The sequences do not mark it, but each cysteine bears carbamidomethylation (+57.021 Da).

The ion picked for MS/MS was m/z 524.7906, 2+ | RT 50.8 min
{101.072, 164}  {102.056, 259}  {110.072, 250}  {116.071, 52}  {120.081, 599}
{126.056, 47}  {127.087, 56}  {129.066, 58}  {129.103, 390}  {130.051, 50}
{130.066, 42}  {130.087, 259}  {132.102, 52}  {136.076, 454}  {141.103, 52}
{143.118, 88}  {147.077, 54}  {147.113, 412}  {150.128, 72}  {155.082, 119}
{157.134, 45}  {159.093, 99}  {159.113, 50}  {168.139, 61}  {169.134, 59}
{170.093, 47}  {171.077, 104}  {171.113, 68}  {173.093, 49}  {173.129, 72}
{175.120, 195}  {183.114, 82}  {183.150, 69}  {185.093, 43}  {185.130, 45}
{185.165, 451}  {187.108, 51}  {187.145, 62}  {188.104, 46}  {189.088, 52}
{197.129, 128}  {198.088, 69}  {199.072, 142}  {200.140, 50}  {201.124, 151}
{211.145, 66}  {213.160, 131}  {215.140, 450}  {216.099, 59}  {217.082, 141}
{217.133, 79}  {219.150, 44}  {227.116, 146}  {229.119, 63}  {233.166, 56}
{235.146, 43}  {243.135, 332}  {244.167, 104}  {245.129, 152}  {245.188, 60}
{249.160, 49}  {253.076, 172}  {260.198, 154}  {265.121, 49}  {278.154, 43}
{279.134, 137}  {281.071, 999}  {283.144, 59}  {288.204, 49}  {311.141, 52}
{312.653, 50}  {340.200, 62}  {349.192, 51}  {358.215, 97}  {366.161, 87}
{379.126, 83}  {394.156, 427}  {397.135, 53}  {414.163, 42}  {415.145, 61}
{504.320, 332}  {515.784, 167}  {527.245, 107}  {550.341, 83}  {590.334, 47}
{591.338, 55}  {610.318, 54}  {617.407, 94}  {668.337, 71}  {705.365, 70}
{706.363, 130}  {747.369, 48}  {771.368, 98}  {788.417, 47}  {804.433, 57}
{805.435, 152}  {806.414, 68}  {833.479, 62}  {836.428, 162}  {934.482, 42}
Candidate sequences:
  QSSELPFIK	99%
Error: +6.3 ppm
Intensity explained: 29%
Cleavages seen: 5 of 8
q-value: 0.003
Source protein: Unconventional myosin-Ie (MYO1E, Q12965)
Species: Homo sapiens
Cleavage: one end was not made by the enzyme
Order not fixed by the main ion series: Q1-S2, S3-E4, P6-F7
Fragment matches: 147.113 y(1) | 260.198 y(2) | 504.320 y(4) | 617.407 y(5) | 833.479 y(7) | 216.099 b(2) | 129.103 y(1)-H2O | 130.087 y(1)-NH3 | 198.088 b(2)-H2O | 199.072 b(2)-NH3 | 414.163 b(4)-H2O | 415.145 b(4)-NH3 | 527.245 b(5)-H2O | 771.368 b(7)-H2O | 101.072 a(1) | 188.104 a(2) | 515.784 precursor-H2O^2 | 358.215 int. LPF | 102.056 imm. E | 120.081 imm. F

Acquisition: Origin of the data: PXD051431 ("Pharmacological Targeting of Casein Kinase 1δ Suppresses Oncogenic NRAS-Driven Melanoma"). The sample was prepared from Homo sapiens. Sample details: strain: SK-MEL-103; material: cells; treatment: bait: FLAG-S-NRAS Q61R; extract: tandem affinity purification (anti-FLAG then S-protein). The proteins had been digested by trypsin. Fragment spectra were generated by HCD and measured on Q Exactive.